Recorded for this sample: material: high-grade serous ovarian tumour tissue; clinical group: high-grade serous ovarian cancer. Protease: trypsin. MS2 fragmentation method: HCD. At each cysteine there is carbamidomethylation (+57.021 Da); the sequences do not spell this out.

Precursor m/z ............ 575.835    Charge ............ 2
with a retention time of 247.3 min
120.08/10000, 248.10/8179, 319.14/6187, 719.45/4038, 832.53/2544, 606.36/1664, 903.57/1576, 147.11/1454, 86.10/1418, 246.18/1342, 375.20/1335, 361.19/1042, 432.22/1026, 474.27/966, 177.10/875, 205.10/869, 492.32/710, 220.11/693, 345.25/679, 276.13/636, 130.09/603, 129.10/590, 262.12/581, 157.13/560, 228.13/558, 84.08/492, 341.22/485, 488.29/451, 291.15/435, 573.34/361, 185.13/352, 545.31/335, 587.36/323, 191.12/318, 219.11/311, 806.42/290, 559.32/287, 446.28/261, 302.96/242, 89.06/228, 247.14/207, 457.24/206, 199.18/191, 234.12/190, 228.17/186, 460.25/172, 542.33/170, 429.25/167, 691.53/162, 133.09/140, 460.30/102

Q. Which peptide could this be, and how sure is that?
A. (+43.01)-GFALLNFVVK, 99%

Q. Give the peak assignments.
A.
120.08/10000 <Imm-F>, 248.10/8179 <b2>, 319.14/6187 <b3>, 719.45/4038 <y6>, 832.53/2544 <y7>, 606.36/1664 <y5>, 903.57/1576 <y8>, 147.11/1454 <y1>, 86.10/1418 <Imm-L/I>, 246.18/1342 <y2>, 375.20/1335 <internal LNF>, 361.19/1042 <internal NFV>, 432.22/1026 <b4>, 474.27/966 <internal LNFV>, 177.10/875 <none>, 205.10/869 <none>, 492.32/710 <y4>, 220.11/693 <a2>, 345.25/679 <y3>, 276.13/636 <none>, 130.09/603 <y1-NH3>, 129.10/590 <y1-H2O>, 262.12/581 <internal NF>, 157.13/560 <internal AL-CO>, 228.13/558 <internal LN>, 84.08/492 <Imm-K-NH3>, 341.22/485 <internal LLN>, 488.29/451 <internal LLNF>, 291.15/435 <a3>, 573.34/361 <none>, 185.13/352 <internal AL>, 545.31/335 <b5>, 587.36/323 <none>, 191.12/318 <internal FA-CO>, 219.11/311 <internal FA>, 806.42/290 <b7>, 559.32/287 <none>, 446.28/261 <none>, 302.96/242 <none>, 89.06/228 <none>, 247.14/207 <internal FV>, 457.24/206 <none>, 199.18/191 <none>, 234.12/190 <internal NF-CO>, 228.17/186 <y2-H2O>, 460.25/172 <none>, 542.33/170 <none>, 429.25/167 <none>, 691.53/162 <none>, 133.09/140 <none>, 460.30/102 <none>

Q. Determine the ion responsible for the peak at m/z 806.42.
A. The peak at m/z 806.42 belongs to b7, i.e. the first 7 residues (GFALLNF), charge 1+.

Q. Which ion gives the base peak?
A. m/z 120.08: Imm-F, the immonium ion of phenylalanine.